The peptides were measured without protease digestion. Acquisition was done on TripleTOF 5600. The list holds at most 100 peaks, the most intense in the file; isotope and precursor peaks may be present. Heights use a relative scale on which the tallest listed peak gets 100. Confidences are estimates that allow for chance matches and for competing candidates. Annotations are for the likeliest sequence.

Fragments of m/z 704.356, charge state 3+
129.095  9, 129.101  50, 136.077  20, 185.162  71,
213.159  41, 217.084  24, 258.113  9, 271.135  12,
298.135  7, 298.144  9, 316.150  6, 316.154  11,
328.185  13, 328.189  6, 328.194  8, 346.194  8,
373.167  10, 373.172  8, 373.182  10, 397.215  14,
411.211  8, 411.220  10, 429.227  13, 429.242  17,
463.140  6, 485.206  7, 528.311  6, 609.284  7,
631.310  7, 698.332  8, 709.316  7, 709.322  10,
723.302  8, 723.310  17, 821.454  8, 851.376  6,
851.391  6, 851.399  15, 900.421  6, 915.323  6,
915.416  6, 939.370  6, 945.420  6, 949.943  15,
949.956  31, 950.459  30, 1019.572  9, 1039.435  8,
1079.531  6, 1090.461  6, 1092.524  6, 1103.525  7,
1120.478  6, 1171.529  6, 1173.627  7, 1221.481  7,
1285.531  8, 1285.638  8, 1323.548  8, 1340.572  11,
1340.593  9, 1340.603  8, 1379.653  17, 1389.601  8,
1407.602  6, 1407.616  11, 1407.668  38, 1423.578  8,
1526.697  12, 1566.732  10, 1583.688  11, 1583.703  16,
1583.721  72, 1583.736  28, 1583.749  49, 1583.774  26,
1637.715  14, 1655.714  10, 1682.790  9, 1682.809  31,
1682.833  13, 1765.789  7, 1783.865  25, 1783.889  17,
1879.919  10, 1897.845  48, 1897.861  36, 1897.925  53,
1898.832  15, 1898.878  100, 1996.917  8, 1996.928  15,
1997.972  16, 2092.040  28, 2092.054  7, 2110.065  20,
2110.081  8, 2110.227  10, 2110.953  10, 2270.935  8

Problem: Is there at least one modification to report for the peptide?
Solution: No.

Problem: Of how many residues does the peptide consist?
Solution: The peptide has 19 residues.

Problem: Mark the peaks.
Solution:
y5	609.284
y9	1079.531
y12	1379.653
y13	1526.697
y14	1583.736
y15	1682.809
y16	1783.865
y17	1898.878
y17^2	949.943
y18	1997.972
b2	213.159
b3	328.185
b4	429.227
b5	528.311
y14-NH3	1566.732
y16-H2O	1765.789
b4-H2O	411.220
a2	185.162
prec-H2O^3	698.332
internal VDT-H2O	298.144
internal VDT	316.150
internal DTVG	373.172
imm Y	136.077
y17^2 M+1	950.459

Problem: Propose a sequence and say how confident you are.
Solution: IVDTVGFGDQINKDDSYKP
Chance of being right: 99%

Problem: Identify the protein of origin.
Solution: Septin-11 (SEPTIN11, Q9NVA2), residues 98 to 116.

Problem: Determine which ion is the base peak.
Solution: Assignment for m/z 1898.878: y17, i.e. the last 17 residues (DTVGFGDQINKDDSYKP), charge 1+.

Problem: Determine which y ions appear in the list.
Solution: y5, y9, y12, y13, y14, y15, y16, y17 and y18.

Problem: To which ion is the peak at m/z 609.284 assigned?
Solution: Assignment for m/z 609.284: y5, i.e. the last 5 residues (DSYKP), charge 1+.